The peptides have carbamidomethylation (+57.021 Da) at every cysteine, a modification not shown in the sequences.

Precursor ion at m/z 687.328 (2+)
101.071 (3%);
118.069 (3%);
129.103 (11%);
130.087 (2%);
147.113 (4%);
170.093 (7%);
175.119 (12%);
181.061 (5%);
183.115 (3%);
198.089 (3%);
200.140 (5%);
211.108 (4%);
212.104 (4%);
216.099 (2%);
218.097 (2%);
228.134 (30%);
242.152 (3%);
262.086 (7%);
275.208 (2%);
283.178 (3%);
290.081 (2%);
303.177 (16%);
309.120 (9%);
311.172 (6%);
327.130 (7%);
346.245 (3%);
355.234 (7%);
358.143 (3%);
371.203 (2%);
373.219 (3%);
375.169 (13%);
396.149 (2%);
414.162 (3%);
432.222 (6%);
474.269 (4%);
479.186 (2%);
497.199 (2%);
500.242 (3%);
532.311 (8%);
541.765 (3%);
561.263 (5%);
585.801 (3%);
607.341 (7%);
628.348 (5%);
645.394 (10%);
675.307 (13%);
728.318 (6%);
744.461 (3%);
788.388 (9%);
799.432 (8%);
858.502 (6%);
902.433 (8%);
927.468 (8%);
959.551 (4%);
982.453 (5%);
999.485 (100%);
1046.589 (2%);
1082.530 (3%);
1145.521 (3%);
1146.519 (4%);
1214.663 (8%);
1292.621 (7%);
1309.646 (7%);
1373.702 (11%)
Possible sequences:
#1 LNM(+15.99)PNLNEEQR (prob. 99%)
Modifications: oxidation on M3
Chemical formula: C55H92N18O21S
Theoretical neutral mass: 1372.6405 Da
Matched intensity: 55%
Cleavages seen: 9 of 10
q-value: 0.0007
Protein: Immunoglobulin G-binding protein A (spa, P38507)
Neutral mass: 1372.641 Da
Order not shown by the fragments: L1-N2
Fragment assignments:
101.071 (3%) <imm(Q)>;
118.069 (3%) <unassigned>;
129.103 (11%) <unassigned>;
130.087 (2%) <unassigned>;
147.113 (4%) <unassigned>;
170.093 (7%) <unassigned>;
175.119 (12%) <y1>;
181.061 (5%) <unassigned>;
183.115 (3%) <unassigned>;
198.089 (3%) <unassigned>;
200.140 (5%) <a2>;
211.108 (4%) <b2-17>;
212.104 (4%) <internal-PN>;
216.099 (2%) <unassigned>;
218.097 (2%) <unassigned>;
228.134 (30%) <b2>;
242.152 (3%) <unassigned>;
262.086 (7%) <internal-NM(+15.99)>;
275.208 (2%) <unassigned>;
283.178 (3%) <unassigned>;
290.081 (2%) <unassigned>;
303.177 (16%) <y2>;
309.120 (9%) <unassigned>;
311.172 (6%) <b3-64>;
327.130 (7%) <unassigned>;
346.245 (3%) <unassigned>;
355.234 (7%) <unassigned>;
358.143 (3%) <b3-17>;
371.203 (2%) <unassigned>;
373.219 (3%) <unassigned>;
375.169 (13%) <b3>;
396.149 (2%) <unassigned>;
414.162 (3%) <unassigned>;
432.222 (6%) <y3>;
474.269 (4%) <unassigned>;
479.186 (2%) <unassigned>;
497.199 (2%) <unassigned>;
500.242 (3%) <y8^2+>;
532.311 (8%) <unassigned>;
541.765 (3%) <unassigned>;
561.263 (5%) <y4>;
585.801 (3%) <unassigned>;
607.341 (7%) <unassigned>;
628.348 (5%) <unassigned>;
645.394 (10%) <unassigned>;
675.307 (13%) <y5>;
728.318 (6%) <unassigned>;
744.461 (3%) <unassigned>;
788.388 (9%) <y6>;
799.432 (8%) <unassigned>;
858.502 (6%) <unassigned>;
902.433 (8%) <y7>;
927.468 (8%) <unassigned>;
959.551 (4%) <unassigned>;
982.453 (5%) <y8-17>;
999.485 (100%) <y8>;
1046.589 (2%) <unassigned>;
1082.530 (3%) <unassigned>;
1145.521 (3%) <unassigned>;
1146.519 (4%) <y9>;
1214.663 (8%) <unassigned>;
1292.621 (7%) <unassigned>;
1309.646 (7%) <unassigned>;
1373.702 (11%) <unassigned>

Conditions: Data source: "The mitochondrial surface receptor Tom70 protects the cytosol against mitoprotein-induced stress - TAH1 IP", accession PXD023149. The sample under study is from Saccharomyces cerevisiae. Conditions of this sample: material: cell lysate; extract: GFP-Trap immunoprecipitate. Proteolysis: trypsin. The data come from Q Exactive HF. Charge deconvolution was applied to those fragments whose charge was readable.